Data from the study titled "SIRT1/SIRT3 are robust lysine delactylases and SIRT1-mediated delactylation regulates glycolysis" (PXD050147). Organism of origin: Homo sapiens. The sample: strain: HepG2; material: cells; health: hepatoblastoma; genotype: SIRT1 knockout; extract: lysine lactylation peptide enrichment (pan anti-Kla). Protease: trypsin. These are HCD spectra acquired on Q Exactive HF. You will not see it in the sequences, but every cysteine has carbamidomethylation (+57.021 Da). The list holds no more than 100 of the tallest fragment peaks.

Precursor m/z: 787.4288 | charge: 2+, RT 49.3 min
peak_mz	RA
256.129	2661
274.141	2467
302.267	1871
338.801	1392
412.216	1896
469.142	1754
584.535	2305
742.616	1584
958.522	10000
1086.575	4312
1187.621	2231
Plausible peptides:
#1 SVSLTGAPESVQK[Lactyl]AK - 35%
Peak labels: 256.13 is b3-H2O, 274.14 is b3, 958.52 is y8, 1086.58 is y10, 1187.62 is y11